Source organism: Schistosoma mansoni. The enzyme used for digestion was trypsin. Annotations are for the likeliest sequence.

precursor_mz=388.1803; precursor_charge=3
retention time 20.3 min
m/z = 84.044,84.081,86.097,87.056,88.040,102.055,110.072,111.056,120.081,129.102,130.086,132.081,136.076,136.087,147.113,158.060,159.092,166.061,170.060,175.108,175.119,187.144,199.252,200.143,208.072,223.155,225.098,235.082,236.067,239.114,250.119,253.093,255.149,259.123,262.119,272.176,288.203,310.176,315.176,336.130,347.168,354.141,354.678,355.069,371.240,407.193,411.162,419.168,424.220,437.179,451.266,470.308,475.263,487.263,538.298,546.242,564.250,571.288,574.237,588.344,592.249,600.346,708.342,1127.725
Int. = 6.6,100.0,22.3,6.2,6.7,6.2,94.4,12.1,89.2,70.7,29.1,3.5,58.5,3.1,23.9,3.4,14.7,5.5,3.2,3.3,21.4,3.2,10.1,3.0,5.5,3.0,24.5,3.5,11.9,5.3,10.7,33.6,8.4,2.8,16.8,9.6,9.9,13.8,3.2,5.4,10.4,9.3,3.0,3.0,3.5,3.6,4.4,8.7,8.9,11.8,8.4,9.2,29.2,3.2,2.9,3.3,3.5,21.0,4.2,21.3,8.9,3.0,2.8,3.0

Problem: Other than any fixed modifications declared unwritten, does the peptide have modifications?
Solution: No, none.

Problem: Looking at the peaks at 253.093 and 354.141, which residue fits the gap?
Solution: Gap of 101.048 observed, consistent with residue mass 101.048 for threonine (T).

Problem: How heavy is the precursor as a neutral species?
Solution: Computed: 1161.519 Da. Method: (m/z − 1.00728) × 3.

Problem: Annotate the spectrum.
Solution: 147.113 is y1 +K, 310.176 is y2 +Y, 424.220 is y3 +N, 571.288 is y4 +F, 708.342 is y5 +H, 354.678 is y5 2+, 253.093 is b2 +DH, 354.141 is b3 +T, 592.249 is b5 +TH, 129.102 is y1-H2O, 130.086 is y1-NH3, 407.193 is y3-NH3, 235.082 is b2-H2O, 336.130 is b3-H2O, 437.179 is b4-H2O, 574.237 is b5-H2O, 88.040 is a1, 225.098 is a2, 564.250 is a5, 239.114 is HT internal, 262.119 is FN internal, 84.081 is Imm-K-NH3, 87.056 is Imm-N, 110.072 is Imm-H, 120.081 is Imm-F, 136.076 is Imm-Y

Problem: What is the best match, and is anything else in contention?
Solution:
1. DHTTHFNYK, 99%